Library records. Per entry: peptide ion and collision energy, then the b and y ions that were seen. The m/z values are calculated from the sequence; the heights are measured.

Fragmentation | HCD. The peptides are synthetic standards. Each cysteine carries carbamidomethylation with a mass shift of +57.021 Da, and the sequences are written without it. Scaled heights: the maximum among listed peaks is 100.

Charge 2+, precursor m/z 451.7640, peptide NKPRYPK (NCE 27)
147.1128	3	y_1
243.1452	6	b_2
244.1656	3	y_2
330.6950	2	y_5²⁺
394.7425	6	y_6²⁺
659.3624	3	b_5
660.3828	100	y_5

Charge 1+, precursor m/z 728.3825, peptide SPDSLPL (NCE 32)
185.0921	23	b_2
229.1547	100	y_2
300.1190	52	b_3
342.2387	5	y_3
387.1510	90	b_4
500.2351	43	b_5
597.2878	3	b_6
641.3505	2	y_6

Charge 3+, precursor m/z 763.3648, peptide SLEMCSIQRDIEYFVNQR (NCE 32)
175.1190	8	y_1
201.1234	79	b_2
303.1775	5	y_2
330.1660	49	b_3
332.1823	3	y_5²⁺
413.7140	2	y_6²⁺
417.2205	21	y_3
461.2065	5	b_4
478.2352	2	y_7²⁺
516.2889	33	y_4
553.2601	4	b_9²⁺
610.7736	11	b_10²⁺
621.2371	2	b_5
663.3573	40	y_5
670.3413	20	y_10²⁺
731.8369	4	b_12²⁺
734.3706	23	y_11²⁺
790.9126	16	y_12²⁺
826.4206	49	y_6
834.4286	49	y_13²⁺
914.4440	85	y_14²⁺
955.4632	40	y_7
979.9642	81	y_15²⁺
1044.4855	100	y_16²⁺
1068.5472	6	y_8
1105.5128	3	b_9
1183.5742	4	y_9
1220.5398	8	b_10
1333.6239	2	b_11
1462.6665	4	b_12

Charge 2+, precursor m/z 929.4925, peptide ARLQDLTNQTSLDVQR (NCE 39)
175.1190	79	y_1
228.1455	14	b_2
303.1775	11	y_2
341.2296	9	b_3
402.2459	100	y_3
469.2881	13	b_4
517.2729	9	y_4
571.3016	4	b_10²⁺
584.3151	76	b_5
630.3569	4	y_5
697.3992	16	b_6
717.3890	13	y_6
798.4468	14	b_7
818.4366	13	y_7
912.4897	17	b_8
946.4952	6	y_8
1040.5483	11	b_9
1060.5382	20	y_9
1141.5961	7	b_10
1161.5858	24	y_10
1274.6699	37	y_11
1341.7122	4	b_12
1389.6969	17	y_12
1456.7390	49	b_13
1517.7554	4	y_13
1630.8395	7	y_14
1683.8661	6	b_15

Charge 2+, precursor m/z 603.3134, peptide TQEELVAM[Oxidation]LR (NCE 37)
175.1190	27	y_1
230.1135	100	b_2
288.2030	13	y_2
359.1561	21	b_3
435.2384	9	y_3
488.1987	7	b_4
506.2755	47	y_4
605.3439	43	y_5
718.4280	28	y_6
847.4706	20	y_7
976.5132	31	y_8

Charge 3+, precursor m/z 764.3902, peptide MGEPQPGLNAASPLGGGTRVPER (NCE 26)
175.1190	1	y_1
189.0692	4	b_2
318.1118	8	b_3
415.1646	2	b_4
543.2231	13	b_5
569.8200	2	y_11²⁺
613.3360	3	y_12²⁺
648.8546	4	y_13²⁺
684.3731	5	y_14²⁺
741.3946	12	y_15²⁺
797.9366	3	y_16²⁺
810.3815	2	b_8
826.4474	5	y_17²⁺
874.9738	100	y_18²⁺
939.0031	4	y_19²⁺
987.5294	20	y_20²⁺
1080.5614	2	y_22²⁺